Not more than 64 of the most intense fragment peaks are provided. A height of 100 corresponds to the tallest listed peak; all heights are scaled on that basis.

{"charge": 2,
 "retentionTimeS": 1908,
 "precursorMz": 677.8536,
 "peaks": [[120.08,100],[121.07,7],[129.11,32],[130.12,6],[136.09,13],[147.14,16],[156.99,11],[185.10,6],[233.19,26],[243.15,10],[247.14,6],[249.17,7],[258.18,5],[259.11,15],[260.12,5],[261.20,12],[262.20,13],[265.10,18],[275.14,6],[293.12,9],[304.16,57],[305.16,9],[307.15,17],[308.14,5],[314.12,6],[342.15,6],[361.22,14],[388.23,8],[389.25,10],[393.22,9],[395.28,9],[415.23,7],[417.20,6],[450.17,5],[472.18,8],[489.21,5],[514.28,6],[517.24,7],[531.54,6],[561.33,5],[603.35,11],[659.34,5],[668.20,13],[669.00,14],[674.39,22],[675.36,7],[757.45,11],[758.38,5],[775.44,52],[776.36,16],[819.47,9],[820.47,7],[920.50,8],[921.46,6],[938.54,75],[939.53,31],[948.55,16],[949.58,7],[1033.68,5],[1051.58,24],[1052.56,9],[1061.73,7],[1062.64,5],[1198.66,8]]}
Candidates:
- GVFLYTANQVDK | 0.99
Molecular formula: C62H95N15O19; Monoisotopic mass: 1353.6929 Da; Precursor error: -0.2 ppm; Explained intensity: 65%; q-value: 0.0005; Source protein: Pyrrolo-quinoline quinone (Ccel_2463, B8I627); Location: 430-441; Species: Ruminiclostridium cellulolyticum; Neutral mass: 1353.693 Da; Cleavage: one end was not made by the enzyme; Residues the ladder does not order: G1-V2
Fragment ions: 120.08 = F immonium, 129.11 = a2, 136.09 = Y immonium, 147.14 = y1, 156.99 = b2, 262.20 = y2, 304.16 = b3, 361.22 = y3, 388.23 = y7 2+, 389.25 = a4, 417.20 = b4, 472.18 = y4-NH3, 489.21 = y4, 603.35 = y5, 669.00 = precursor-H2O 2+, 674.39 = y6, 675.36 = y6 isotope, 757.45 = y7-H2O, 775.44 = y7, 776.36 = y7 isotope, 920.50 = y8-H2O, 938.54 = y8, 939.53 = y8 isotope, 1033.68 = y9-H2O, 1051.58 = y9, 1052.56 = y9 isotope, 1198.66 = y10

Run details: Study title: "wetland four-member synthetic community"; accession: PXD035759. The peptides result from digestion with trypsin. MS/MS on LTQ Orbitrap Elite, fragmentation by HCD. The fragment scans are low resolution (about ±0.5 m/z).